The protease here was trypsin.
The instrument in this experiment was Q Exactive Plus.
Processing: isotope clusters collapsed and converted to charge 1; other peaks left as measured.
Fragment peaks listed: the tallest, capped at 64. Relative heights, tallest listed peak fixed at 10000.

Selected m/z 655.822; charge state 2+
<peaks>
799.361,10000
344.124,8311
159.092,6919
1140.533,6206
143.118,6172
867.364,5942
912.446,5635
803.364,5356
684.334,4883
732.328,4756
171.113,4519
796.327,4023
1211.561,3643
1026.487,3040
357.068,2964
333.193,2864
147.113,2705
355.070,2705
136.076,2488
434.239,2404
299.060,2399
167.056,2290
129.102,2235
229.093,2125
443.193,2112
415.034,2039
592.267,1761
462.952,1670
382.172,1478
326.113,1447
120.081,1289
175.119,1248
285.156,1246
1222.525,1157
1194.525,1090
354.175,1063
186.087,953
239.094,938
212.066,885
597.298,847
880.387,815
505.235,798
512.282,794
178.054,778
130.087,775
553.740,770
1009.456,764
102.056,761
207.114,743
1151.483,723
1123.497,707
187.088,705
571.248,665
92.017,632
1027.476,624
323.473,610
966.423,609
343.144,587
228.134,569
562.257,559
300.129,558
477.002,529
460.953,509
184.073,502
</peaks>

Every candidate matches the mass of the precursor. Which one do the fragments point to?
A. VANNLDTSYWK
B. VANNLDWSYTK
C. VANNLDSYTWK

VANNLDSYTWK, listed as C.

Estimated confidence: high, 99%
What each peak is: y1 at 147.11, y2 at 333.19, y3 at 434.24, y4 at 597.30, y5 at 684.33, y6 at 799.36, y7 at 912.45, y8 at 1026.49, y9 at 1140.53, y10 at 1211.56, b2 at 171.11, b3 at 285.16, b5 at 512.28, y1-H2O at 129.10, y1-NH3 at 130.09, y8-NH3 at 1009.46, y8-NH3++ at 505.24, y9-NH3 at 1123.50, y9-NH3++ at 562.26, b4-NH3 at 382.17, a2 at 143.12, int. AN at 186.09, int. NL at 228.13, int. NN at 229.09, int. ANN at 300.13, imm. Y at 136.08, imm. W at 159.09